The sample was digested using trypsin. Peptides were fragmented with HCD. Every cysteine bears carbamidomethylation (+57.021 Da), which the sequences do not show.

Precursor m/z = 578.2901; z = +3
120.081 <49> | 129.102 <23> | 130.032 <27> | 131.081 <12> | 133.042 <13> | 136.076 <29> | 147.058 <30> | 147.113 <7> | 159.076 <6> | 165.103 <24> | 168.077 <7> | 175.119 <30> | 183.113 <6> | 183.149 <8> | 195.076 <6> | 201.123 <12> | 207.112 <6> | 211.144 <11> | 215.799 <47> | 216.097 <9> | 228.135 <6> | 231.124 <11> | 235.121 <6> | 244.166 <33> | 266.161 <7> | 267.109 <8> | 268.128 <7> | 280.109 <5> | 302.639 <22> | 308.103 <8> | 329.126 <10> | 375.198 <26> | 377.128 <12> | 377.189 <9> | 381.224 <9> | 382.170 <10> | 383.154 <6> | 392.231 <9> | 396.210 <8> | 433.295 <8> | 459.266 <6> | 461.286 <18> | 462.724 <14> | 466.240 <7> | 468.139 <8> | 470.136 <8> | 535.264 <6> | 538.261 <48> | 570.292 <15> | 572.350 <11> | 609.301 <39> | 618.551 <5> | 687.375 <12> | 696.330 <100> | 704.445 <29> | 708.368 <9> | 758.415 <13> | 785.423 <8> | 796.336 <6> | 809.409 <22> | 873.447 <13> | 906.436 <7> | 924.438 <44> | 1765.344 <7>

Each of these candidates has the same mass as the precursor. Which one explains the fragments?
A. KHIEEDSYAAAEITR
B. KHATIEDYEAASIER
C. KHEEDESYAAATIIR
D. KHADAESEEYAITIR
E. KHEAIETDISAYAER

The answer is E.

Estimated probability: 99%
Peak assignments:
136.076	imm Y
175.119	y1
266.161	b2
375.198	y3
377.189	b3-H2O
396.210	b7-H2O++
462.724	b8++
466.240	b4
538.261	y4
609.301	y5
696.330	y6
708.368	b6
809.409	b7
906.436	b8-H2O
924.438	b8